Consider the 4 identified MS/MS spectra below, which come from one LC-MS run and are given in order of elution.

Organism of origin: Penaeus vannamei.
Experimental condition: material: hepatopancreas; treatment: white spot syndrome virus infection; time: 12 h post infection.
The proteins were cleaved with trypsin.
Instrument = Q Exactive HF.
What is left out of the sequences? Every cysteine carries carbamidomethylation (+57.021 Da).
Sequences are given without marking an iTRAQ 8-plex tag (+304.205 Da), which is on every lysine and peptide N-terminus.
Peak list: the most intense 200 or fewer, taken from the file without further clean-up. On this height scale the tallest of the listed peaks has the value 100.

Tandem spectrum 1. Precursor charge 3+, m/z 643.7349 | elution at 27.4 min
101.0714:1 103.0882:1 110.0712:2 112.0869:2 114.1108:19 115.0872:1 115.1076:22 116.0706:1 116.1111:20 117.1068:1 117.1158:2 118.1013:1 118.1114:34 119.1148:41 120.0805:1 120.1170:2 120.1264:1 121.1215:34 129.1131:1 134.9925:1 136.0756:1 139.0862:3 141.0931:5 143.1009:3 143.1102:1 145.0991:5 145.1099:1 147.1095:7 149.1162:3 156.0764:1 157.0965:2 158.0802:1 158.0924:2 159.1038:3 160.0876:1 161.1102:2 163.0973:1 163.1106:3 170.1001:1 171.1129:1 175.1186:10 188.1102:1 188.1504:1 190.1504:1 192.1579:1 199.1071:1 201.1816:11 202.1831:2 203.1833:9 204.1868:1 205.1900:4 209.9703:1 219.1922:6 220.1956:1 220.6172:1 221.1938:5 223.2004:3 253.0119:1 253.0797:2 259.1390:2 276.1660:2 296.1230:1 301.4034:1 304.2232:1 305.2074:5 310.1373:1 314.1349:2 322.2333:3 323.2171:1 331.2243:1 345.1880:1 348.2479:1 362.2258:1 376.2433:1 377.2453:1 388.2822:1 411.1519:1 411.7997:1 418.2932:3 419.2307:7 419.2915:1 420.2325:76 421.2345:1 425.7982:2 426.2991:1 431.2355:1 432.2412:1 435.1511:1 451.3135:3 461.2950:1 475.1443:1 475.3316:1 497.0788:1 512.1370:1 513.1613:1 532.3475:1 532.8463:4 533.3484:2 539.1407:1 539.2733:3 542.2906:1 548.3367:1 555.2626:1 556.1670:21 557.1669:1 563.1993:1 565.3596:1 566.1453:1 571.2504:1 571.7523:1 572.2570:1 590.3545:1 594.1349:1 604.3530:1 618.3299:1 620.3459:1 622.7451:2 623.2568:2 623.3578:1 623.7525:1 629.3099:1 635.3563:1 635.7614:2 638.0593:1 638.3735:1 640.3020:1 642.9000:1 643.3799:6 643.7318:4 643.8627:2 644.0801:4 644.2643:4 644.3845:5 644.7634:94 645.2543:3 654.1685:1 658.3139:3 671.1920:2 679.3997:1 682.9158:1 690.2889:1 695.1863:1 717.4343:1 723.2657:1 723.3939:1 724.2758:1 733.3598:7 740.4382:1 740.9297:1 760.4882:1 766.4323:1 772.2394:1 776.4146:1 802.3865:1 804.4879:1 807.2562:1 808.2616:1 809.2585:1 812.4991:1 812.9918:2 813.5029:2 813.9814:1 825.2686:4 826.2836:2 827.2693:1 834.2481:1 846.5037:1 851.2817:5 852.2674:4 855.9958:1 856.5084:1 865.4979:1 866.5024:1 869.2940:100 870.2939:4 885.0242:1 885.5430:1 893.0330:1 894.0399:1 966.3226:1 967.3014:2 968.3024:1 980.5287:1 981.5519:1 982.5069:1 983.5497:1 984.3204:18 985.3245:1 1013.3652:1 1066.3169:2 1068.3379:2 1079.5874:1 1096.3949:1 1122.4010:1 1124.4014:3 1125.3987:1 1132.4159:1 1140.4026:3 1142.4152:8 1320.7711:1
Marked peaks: y1 at 451.3135, y2 at 565.3596, y3 at 679.3997, y4 at 766.4323, y5 at 865.4979, y6 at 980.5287, y7 at 1079.5874, b1 at 418.2932, b2²⁺ at 425.7982, b3²⁺ at 475.3316, b4²⁺ at 532.8463, b7²⁺ at 682.9158, y2-NH3 at 548.3367, precursor-NH3³⁺ at 638.0593, precursor³⁺ at 643.7318, reporter ion at 114.1108, reporter ion at 115.1076, reporter ion at 116.1111, reporter ion at 117.1068, reporter ion at 117.1158, reporter ion at 118.1013, reporter ion at 118.1114, reporter ion at 119.1148, reporter ion at 120.1170, reporter ion at 121.1215, b2²⁺ iso1 at 426.2991, b4²⁺ iso1 at 533.3484, y5 iso1 at 866.5024
Interpretation: IKVDVSNNK
Chance of being right: 0.90
Modified residues: only the fixed ones | Precursor error: +0.3 ppm | Share of listed intensity explained: 26%

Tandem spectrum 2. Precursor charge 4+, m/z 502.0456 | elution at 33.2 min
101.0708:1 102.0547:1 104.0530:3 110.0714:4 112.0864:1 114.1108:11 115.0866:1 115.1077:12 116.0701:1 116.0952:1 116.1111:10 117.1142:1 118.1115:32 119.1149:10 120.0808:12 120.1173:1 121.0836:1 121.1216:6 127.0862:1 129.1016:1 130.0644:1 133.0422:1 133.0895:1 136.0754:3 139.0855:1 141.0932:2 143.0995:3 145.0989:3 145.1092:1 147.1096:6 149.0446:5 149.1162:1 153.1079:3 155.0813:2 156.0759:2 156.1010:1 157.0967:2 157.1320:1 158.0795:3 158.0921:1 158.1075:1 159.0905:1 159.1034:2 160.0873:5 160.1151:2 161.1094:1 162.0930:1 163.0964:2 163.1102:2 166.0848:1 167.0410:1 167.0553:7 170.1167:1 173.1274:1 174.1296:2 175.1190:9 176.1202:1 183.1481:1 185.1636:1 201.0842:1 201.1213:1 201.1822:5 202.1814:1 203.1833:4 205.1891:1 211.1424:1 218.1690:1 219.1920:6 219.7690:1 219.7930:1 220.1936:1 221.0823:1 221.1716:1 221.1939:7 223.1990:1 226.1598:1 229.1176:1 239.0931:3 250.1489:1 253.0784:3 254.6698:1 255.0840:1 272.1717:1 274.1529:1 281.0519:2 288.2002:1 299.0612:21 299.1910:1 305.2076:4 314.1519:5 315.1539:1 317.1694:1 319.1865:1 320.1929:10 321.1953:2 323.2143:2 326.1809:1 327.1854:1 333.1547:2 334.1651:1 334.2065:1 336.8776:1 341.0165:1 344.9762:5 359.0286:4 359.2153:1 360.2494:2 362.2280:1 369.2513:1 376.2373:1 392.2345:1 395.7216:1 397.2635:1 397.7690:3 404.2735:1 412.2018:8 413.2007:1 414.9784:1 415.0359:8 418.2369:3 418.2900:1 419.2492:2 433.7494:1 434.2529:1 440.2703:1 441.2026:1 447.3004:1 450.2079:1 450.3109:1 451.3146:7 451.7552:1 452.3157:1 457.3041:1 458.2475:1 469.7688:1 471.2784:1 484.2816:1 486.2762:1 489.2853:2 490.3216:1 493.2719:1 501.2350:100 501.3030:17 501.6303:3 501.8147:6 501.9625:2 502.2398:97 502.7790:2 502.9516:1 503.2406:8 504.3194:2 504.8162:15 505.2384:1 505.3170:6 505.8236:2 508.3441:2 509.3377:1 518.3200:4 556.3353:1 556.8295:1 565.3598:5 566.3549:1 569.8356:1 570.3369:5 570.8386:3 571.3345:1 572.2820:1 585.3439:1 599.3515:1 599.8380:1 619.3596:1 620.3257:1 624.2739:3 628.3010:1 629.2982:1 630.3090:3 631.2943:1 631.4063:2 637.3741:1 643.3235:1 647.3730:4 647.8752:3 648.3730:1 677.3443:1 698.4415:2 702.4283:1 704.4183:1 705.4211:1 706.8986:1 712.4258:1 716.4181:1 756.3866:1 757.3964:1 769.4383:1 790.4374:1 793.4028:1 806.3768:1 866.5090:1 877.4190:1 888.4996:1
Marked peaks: y1 at 451.3146, y1²⁺ at 226.1598, y2 at 508.3441, y2²⁺ at 254.6698, y3 at 565.3598, y4 at 712.4258, y5 at 769.4383, y6 at 866.5090, y6²⁺ at 433.7494, b1 at 362.2280, b2²⁺ at 397.7690, b3²⁺ at 447.3004, b4²⁺ at 504.8162, b5²⁺ at 570.3369, b7²⁺ at 647.3730, immonium M at 104.0530, reporter ion at 114.1108, reporter ion at 115.1077, reporter ion at 116.1111, reporter ion at 117.1142, reporter ion at 118.1115, reporter ion at 119.1149, reporter ion at 120.1173, reporter ion at 121.1216, y6²⁺ iso1 at 434.2529, y1 iso1 at 452.3157, b4²⁺ iso1 at 505.3170, b4²⁺ iso2 at 505.8236, b5²⁺ iso1 at 570.8386, b7²⁺ iso1 at 647.8752, b7²⁺ iso2 at 648.3730
Interpretation: GKVDMPGFGGK
Chance of being right: 0.99
Modified residues: only the fixed ones | Precursor error: -3.1 ppm | Share of listed intensity explained: 22%

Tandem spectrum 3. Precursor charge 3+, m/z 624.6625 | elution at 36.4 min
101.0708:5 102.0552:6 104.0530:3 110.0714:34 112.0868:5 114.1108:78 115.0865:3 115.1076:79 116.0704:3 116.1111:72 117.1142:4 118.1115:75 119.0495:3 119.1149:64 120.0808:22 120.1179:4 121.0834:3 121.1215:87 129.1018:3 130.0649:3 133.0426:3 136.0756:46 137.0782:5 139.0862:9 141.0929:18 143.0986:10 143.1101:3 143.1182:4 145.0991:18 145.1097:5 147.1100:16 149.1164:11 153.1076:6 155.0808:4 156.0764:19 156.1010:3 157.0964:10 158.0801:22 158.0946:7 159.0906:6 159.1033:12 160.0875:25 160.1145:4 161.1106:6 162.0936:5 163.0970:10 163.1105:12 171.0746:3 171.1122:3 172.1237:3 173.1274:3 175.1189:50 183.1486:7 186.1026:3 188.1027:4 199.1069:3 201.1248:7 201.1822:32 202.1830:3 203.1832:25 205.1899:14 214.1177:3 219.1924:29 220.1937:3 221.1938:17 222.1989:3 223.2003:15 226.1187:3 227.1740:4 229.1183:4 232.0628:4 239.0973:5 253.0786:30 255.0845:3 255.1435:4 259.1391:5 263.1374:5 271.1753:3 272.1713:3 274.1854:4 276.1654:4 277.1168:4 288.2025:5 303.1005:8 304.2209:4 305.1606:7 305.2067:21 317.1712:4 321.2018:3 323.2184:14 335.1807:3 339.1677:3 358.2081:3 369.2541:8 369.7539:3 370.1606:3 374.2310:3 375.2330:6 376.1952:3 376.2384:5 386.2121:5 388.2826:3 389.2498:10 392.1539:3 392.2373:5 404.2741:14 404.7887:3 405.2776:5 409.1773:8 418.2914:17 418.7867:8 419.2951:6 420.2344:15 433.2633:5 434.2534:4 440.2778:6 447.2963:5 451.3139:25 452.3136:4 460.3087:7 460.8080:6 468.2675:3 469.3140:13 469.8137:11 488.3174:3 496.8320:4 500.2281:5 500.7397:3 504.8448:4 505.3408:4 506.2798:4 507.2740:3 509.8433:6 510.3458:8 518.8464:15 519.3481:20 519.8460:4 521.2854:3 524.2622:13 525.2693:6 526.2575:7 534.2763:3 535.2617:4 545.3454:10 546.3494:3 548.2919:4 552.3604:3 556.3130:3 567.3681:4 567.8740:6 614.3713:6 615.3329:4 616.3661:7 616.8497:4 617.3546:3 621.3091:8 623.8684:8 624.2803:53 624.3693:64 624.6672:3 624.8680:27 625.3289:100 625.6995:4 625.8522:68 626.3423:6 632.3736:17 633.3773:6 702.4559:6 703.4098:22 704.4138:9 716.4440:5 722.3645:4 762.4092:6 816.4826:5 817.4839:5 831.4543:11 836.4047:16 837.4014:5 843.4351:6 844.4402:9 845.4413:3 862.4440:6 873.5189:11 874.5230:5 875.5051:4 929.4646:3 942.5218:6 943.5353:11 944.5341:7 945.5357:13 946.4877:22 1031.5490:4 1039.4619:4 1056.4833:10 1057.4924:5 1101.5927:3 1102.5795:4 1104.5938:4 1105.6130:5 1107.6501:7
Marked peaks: y1 at 175.1189, y2 at 276.1654, y3 at 375.2330, y4 at 488.3174, y5 at 545.3454, y6 at 632.3736, y7 at 703.4098, y8 at 816.4826, y9 at 873.5189, y12²⁺ at 626.3423, b1 at 392.2373, b2 at 506.2798, b3 at 621.3091, b4 at 722.3645, b5 at 836.4047, b7 at 1056.4833, y1-NH3 at 158.0946, y2-NH3 at 259.1391, y3-NH3 at 358.2081, y6-H2O at 614.3713, b7-NH3 at 1039.4619, precursor³⁺ at 624.6672, immonium R-NH3 at 112.0868, immonium Y at 136.0756, reporter ion at 114.1108, reporter ion at 115.1076, reporter ion at 116.1111, reporter ion at 117.1142, reporter ion at 118.1115, reporter ion at 119.1149, reporter ion at 120.1179, reporter ion at 121.1215, immonium Y iso1 at 137.0782, y5 iso1 at 546.3494, y6 iso1 at 633.3773, y7 iso1 at 704.4138, b5 iso1 at 837.4014, y9 iso1 at 874.5230, b7 iso1 at 1057.4924
Interpretation: SNDTNYGLASGIVTR
Chance of being right: 0.99
Modified residues: only the fixed ones | Precursor error: -1.9 ppm | Share of listed intensity explained: 34%

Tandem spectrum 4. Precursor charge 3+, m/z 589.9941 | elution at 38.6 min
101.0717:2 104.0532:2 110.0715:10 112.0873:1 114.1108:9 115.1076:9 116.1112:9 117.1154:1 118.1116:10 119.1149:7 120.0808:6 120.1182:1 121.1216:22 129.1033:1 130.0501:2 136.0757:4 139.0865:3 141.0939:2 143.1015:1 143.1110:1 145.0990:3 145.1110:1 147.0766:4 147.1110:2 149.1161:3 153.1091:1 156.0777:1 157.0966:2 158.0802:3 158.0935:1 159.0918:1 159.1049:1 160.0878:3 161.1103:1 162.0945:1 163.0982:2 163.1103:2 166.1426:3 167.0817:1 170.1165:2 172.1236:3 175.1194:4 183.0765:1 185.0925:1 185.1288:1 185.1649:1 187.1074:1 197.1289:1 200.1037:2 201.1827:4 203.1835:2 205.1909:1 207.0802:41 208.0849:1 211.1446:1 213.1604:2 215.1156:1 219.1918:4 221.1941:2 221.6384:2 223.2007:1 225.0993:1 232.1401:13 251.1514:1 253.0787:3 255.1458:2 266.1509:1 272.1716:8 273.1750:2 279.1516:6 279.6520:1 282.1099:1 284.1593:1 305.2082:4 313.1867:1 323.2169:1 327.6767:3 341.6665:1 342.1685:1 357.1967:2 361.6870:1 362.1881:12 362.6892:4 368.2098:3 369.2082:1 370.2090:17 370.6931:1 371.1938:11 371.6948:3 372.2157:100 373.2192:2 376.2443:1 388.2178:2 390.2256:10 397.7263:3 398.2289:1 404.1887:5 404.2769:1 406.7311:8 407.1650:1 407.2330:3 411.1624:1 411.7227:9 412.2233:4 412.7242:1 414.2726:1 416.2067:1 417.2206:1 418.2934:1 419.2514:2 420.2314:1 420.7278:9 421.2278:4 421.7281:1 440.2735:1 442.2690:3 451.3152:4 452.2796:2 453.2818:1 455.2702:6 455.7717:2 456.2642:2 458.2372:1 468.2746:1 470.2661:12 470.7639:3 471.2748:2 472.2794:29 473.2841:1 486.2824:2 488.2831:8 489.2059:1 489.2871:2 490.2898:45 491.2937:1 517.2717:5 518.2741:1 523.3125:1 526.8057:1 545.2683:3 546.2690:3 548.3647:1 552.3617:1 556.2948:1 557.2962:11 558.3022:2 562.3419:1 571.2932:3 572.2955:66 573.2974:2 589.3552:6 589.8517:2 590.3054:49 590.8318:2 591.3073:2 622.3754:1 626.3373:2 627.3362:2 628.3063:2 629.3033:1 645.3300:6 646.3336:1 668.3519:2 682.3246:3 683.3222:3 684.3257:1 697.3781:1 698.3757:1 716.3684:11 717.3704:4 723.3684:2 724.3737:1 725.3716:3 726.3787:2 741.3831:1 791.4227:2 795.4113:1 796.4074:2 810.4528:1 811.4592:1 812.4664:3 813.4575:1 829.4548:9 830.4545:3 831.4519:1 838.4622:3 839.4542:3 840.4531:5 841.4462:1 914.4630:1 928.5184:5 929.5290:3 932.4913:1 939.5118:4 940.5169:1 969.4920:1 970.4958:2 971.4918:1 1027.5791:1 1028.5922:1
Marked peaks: y1 at 175.1194, y2 at 232.1401, y4 at 404.1887, y5 at 517.2717, y6 at 645.3300, y7 at 716.3684, y8 at 829.4548, y9 at 928.5184, y10 at 1027.5791, b1 at 442.2690, b1²⁺ at 221.6384, b2 at 557.2962, b2²⁺ at 279.1516, b3²⁺ at 327.6767, b4 at 741.3831, b4²⁺ at 371.1938, b5 at 840.4531, b5²⁺ at 420.7278, b6 at 939.5118, b6²⁺ at 470.2661, b7²⁺ at 526.8057, y1-NH3 at 158.0935, y2-NH3 at 215.1156, y6-NH3 at 628.3063, b4-H2O at 723.3684, b4-H2O²⁺ at 362.1881, b5-H2O²⁺ at 411.7227, a1 at 414.2726, int PSV-H2O at 266.1509, int PSV at 284.1593, int LAQ at 313.1867, int AQLG at 370.2090, immonium Q at 101.0717, immonium H at 110.0715, immonium R-NH3 at 112.0873, reporter ion at 114.1108, reporter ion at 115.1076, reporter ion at 116.1112, reporter ion at 117.1154, reporter ion at 118.1116, reporter ion at 119.1149, reporter ion at 120.1182, reporter ion at 121.1216, b2²⁺ iso1 at 279.6520, b4-H2O²⁺ iso1 at 362.6892, b4²⁺ iso1 at 371.6948, b5-H2O²⁺ iso1 at 412.2233, b5-H2O²⁺ iso2 at 412.7242, b5²⁺ iso1 at 421.2278, b5²⁺ iso2 at 421.7281, b6²⁺ iso1 at 470.7639, y5 iso1 at 518.2741, b2 iso1 at 558.3022, y6 iso1 at 646.3336, y7 iso1 at 717.3704, b4-H2O iso1 at 724.3737, y8 iso1 at 830.4545, y8 iso2 at 831.4519, y9 iso1 at 929.5290, b6 iso1 at 940.5169
Interpretation: HDPSVVLAQLGDGR
Chance of being right: 0.99
Modified residues: only the fixed ones | Precursor error: +1.3 ppm | Share of listed intensity explained: 33%
Probable co-eluting peptide: FTDGLMIHSGEPR (3+, m/z 588.64): y2 at 272.1716, y4 at 458.2372, y5 at 545.2683, b3 at 668.3519, y6 at 682.3246, b4 at 725.3716, y7 at 795.4113, b5 at 838.4622